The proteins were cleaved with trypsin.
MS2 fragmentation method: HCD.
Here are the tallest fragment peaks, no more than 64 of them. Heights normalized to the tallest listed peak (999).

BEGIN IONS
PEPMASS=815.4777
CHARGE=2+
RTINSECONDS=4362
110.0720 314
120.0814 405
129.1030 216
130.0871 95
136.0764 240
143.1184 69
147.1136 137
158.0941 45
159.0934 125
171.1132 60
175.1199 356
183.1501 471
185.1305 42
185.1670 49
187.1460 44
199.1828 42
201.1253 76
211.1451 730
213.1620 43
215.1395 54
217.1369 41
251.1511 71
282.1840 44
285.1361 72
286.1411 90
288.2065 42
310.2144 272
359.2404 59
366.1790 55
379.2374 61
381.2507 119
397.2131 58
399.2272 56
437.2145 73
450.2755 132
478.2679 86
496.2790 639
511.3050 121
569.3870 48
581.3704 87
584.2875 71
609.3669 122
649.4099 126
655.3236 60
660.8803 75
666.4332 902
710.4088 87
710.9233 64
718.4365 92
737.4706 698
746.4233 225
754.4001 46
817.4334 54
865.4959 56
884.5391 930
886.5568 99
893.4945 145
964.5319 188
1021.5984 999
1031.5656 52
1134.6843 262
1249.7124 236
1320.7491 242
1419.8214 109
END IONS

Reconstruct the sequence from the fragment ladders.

Neutral mass 1628.941 Da (precursor m/z 815.4777, 2+).

y series read C-terminus first; origin at water plus a proton (19.018):
y1 175.1199: +156.1021 = R
y2 288.2065: +113.0866 = L/I
y3 359.2404: +71.0339 = A
y(n) 666.4332: +307.1928 = residues not identified by this step
y(n) 737.4706: +71.0374 = A
y(n) 884.5391: +147.0685 = F
y(n) 1021.5984: +137.0593 = H
y(n) 1134.6843: +113.0859 = L/I
y(n) 1249.7124: +115.0281 = D
y(n) 1320.7491: +71.0367 = A
y(n) 1419.8214: +99.0723 = V
From the last y ion up to MH+: 210.13 = a gap that may be L/I + P (this step gives no order)

b ladder, read from the N-terminal end, beginning with a proton (1.007):
b2 211.1451: +210.1378 = a gap that may be L/I + P (this step gives no order)
b3 310.2144: +99.0693 = V
b4 381.2507: +71.0363 = A
b5 496.2790: +115.0283 = D
b6 609.3669: +113.0879 = L/I
b7 746.4233: +137.0564 = H
b8 893.4945: +147.0712 = F
b9 964.5319: +71.0374 = A

Together the steps give (210.1378 Da)VADLHFA(307.1928 Da)ALR, with each open stretch written as its mass. L = Leu or Ile.

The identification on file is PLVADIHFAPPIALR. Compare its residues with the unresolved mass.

210.1378 = PL (calculated 210.137)
307.1928 = PPI (calculated 307.190)
The peptide's calculated mass is 1628.940 Da.

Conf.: 0.99
Assigned peaks: {"110.0720": "imm(H)", "120.0814": "imm(F)", "143.1184": "internal VA-CO", "158.0941": "y1-NH3", "171.1132": "internal VA", "175.1199": "y1", "183.1501": "a2", "185.1305": "internal IA", "185.1670": "internal LV-CO", "211.1451": "b2", "213.1620": "internal LV", "251.1511": "internal IH", "282.1840": "internal PIA", "285.1361": "internal HF", "286.1411": "internal VAD", "288.2065": "y2", "310.2144": "b3", "359.2404": "y3", "366.1790": "internal DIH", "379.2374": "internal APPI", "381.2507": "b4", "399.2272": "internal LVAD", "437.2145": "internal ADIH", "478.2679": "b5-H2O", "496.2790": "b5", "511.3050": "y9++", "581.3704": "a6", "609.3669": "b6", "649.4099": "y6-NH3", "660.8803": "y12++", "666.4332": "y6", "710.4088": "y13++", "737.4706": "y7", "746.4233": "b7", "865.4959": "a8", "884.5391": "y8", "893.4945": "b8", "964.5319": "b9", "1021.5984": "y9", "1134.6843": "y10", "1249.7124": "y11", "1320.7491": "y12", "1419.8214": "y13"}